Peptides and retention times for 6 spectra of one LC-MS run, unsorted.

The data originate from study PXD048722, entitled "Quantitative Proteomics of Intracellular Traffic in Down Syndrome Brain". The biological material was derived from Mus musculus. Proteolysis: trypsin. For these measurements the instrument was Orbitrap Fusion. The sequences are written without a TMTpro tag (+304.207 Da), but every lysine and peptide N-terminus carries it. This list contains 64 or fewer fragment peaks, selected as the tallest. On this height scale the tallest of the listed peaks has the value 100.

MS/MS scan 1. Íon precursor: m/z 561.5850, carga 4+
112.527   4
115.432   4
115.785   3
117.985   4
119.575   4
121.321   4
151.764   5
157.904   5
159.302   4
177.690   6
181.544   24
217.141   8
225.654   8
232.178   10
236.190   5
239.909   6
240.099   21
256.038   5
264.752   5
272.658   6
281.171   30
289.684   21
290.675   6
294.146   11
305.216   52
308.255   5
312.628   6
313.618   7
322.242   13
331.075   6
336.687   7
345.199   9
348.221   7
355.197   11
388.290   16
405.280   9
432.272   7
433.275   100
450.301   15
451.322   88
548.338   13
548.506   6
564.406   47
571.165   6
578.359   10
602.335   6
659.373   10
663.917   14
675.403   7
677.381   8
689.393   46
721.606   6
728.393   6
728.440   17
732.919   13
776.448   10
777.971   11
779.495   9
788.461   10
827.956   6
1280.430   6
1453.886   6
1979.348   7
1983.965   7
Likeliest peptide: QQQVEKDSQIK
Estimated probability: 99%
Close rivals: none found
Ions assigned:
y1 451.322
y2 564.406
y4 779.495
y6^2+ 663.917
y7^2+ 728.440
y8^2+ 777.971
b1 433.275
b3 689.393
b4 788.461
b6^2+ 675.403
b7^2+ 732.919
a1 405.280
internal-KD 548.338
internal-EKD-H2O 659.373
internal-EKD 677.381
internal-VEKD 776.448
intact tag 305.216
RT (min): 70.6

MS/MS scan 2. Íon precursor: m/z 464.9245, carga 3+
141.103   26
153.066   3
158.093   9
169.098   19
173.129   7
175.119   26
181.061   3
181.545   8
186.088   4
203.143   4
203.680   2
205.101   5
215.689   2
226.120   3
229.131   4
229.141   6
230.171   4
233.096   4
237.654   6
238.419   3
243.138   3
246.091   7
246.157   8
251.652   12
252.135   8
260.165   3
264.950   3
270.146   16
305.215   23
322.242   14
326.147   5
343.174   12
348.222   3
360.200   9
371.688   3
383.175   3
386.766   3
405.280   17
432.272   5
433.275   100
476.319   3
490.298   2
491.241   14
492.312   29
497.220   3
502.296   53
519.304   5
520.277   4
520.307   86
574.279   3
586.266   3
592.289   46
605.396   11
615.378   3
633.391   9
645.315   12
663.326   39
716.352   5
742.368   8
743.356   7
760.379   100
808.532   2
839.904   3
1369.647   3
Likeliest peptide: QSIPATMNAR
Estimated probability: 99%
Close rivals: none found
Ions assigned:
y1 175.119
y2 246.157
y3 360.200
y4 491.241
y5 592.289
y6 663.326
y7 760.379
b1 433.275
b2 520.307
b3 633.391
y1-NH3 158.093
y2-NH3 229.131
y3-NH3 343.174
y5-H2O 574.279
y6-H2O 645.315
y7-H2O 742.368
y7-NH3 743.356
y7-H2O^2+ 371.688
b2-H2O 502.296
b3-H2O 615.378
a1 405.280
a2 492.312
a3 605.396
internal-PA-CO 141.103
internal-PA 169.098
internal-NA 186.088
internal-TM-CO 205.101
internal-TM 233.096
internal-MN 246.091
internal-PAT-H2O 252.135
internal-PAT 270.146
internal-PATMNA 586.266
intact tag 305.215
RT (min): 67.0

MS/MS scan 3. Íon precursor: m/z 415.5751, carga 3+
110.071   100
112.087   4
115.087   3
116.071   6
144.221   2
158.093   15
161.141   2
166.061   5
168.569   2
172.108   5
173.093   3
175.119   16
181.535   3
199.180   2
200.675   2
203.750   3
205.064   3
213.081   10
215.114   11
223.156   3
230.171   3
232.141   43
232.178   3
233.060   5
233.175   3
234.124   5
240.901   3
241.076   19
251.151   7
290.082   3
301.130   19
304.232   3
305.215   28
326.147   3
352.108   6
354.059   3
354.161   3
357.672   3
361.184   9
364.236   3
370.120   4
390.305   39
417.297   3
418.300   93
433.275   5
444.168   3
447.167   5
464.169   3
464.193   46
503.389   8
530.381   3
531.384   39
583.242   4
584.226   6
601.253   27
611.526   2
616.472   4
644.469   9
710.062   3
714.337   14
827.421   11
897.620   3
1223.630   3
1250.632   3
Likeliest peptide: LLLHCEGR
Estimated probability: 99%
Close rivals: none found
Ions assigned:
y1 175.119
y2 232.141
y3 361.184
y4 464.193
y5 601.253
y5^2+ 301.130
y6 714.337
y6^2+ 357.672
y7 827.421
b1 418.300
b2 531.384
b3 644.469
y1-NH3 158.093
y2-NH3 215.114
y4-NH3 447.167
y5-H2O 583.242
y5-NH3 584.226
a1 390.305
a2 503.389
a3 616.472
internal-CE-CO 205.064
internal-HC-CO 213.081
internal-LH-CO 223.156
internal-CE 233.060
internal-HC 241.076
internal-LH 251.151
internal-CEG 290.082
internal-HCE-H2O 352.108
internal-LHC 354.161
internal-LLH 364.236
internal-HCE 370.120
immonium H 110.071
immonium R-NH3 112.087
intact tag 305.215
RT (min): 102.8

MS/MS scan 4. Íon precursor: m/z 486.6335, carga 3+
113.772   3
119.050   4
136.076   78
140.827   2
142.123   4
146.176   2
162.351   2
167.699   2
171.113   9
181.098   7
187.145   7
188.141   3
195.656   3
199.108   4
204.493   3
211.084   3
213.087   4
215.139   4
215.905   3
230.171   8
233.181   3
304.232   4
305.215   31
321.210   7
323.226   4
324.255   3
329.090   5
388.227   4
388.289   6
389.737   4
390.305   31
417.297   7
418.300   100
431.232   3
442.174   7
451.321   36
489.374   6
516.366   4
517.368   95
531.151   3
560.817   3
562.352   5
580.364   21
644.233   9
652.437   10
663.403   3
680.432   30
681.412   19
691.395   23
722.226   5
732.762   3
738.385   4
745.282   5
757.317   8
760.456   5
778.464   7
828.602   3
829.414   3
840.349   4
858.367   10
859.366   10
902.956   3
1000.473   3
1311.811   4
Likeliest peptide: IVYPTEK
Estimated probability: 99%
Close rivals: none found
Ions assigned:
y1 451.321
y2 580.364
y3 681.412
y4 778.464
y4^2+ 389.737
b1 418.300
b2 517.368
b3 680.432
y2-H2O 562.352
y3-H2O 663.403
y4-H2O 760.456
a1 390.305
a2 489.374
a3 652.437
internal-PT-CO 171.113
internal-PT-H2O 181.098
internal-PT 199.108
immonium Y 136.076
intact tag 305.215
RT (min): 111.2

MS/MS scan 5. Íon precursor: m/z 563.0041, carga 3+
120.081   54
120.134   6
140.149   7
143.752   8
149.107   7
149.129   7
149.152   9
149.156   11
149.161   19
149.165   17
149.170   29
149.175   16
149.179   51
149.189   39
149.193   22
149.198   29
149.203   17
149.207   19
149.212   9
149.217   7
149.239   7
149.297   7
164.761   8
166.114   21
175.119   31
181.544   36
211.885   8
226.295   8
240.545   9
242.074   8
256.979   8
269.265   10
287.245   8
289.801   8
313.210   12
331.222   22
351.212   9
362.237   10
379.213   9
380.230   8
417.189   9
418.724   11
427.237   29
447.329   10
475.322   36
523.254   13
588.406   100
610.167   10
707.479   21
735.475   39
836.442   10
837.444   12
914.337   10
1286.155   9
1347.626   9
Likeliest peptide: GLLFVPPNVDRR
Estimated probability: 99%
Close rivals: none found
Ions assigned:
y1 175.119
y2 331.222
y2^2+ 166.114
y7^2+ 427.237
b1 362.237
b2 475.322
b3 588.406
b4 735.475
y2-H2O 313.210
y7-NH3 836.442
y7-NH3^2+ 418.724
a2 447.329
a4 707.479
internal-PPNVD 523.254
immonium F 120.081
RT (min): 142.6

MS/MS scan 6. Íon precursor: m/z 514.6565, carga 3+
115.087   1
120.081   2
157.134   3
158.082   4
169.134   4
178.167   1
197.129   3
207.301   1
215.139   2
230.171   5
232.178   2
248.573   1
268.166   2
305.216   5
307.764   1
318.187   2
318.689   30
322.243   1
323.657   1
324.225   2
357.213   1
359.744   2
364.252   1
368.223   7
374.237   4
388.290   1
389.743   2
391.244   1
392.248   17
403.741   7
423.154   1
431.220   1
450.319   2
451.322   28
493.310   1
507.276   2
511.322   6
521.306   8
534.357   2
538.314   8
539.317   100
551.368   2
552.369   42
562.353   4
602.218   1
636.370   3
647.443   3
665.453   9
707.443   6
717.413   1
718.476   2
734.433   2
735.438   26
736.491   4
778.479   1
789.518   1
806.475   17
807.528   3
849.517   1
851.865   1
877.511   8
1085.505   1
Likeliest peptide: SFPVAALTK
Estimated probability: 99%
Close rivals: none found
Ions assigned:
y1 451.322
y2 552.369
y3 665.453
y4 736.491
y5 807.528
b1 392.248
b2 539.317
b3 636.370
b4 735.438
b5 806.475
b6 877.511
y2-H2O 534.357
y3-H2O 647.443
y3-H2O^2+ 324.225
y4-H2O 718.476
y4-H2O^2+ 359.744
y5-H2O 789.518
b2-H2O 521.306
a1 364.252
a2 511.322
a4 707.443
a5 778.479
a6 849.517
internal-PV-CO 169.134
internal-PV 197.129
internal-LT 215.139
internal-PVA 268.166
internal-AALT 357.213
immonium F 120.081
intact tag 305.216
RT (min): 151.9